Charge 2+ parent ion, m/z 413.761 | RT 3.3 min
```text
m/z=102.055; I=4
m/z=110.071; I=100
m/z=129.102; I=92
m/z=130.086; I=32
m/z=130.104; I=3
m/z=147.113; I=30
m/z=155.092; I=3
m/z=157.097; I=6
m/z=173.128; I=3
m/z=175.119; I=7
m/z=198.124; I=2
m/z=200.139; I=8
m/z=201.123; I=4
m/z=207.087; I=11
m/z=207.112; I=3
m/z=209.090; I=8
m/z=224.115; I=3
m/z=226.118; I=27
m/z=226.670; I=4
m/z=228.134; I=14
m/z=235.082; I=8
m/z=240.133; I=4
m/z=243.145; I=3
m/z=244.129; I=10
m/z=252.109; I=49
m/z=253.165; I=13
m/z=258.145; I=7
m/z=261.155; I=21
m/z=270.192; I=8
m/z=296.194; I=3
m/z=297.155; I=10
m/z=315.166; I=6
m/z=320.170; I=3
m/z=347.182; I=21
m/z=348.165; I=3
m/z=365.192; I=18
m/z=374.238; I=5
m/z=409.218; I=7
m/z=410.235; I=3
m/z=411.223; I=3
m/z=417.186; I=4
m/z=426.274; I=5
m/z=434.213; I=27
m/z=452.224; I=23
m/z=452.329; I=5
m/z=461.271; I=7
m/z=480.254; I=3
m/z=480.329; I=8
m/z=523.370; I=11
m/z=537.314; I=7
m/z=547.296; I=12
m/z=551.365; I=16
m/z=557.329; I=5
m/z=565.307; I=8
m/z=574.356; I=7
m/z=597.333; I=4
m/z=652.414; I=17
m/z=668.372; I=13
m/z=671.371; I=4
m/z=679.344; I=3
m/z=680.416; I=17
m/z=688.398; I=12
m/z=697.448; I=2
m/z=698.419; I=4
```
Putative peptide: IRPLAEK
Confidence: weak, 55%
Alternatives: IRPIAEK [very weak, 30%]; something else [very weak, 15%]
Observed mass: 825.507 Da
Marked peaks (top candidate): 129.102 = y1-H2O, 130.086 = y1-NH3, 147.113 = y1, 551.365 = b5, 253.165 = b2-NH3, 523.370 = a5, 480.329 = b4, 270.192 = b2, 258.145 = y2-H2O, 557.329 = y5, 102.055 = imm E, 130.104 = y1-H2O 13C

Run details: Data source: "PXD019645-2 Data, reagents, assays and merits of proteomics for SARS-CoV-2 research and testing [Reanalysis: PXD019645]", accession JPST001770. Protease used: trypsin. The mass spectrometer used for acquisition was Orbitrap Fusion Lumos.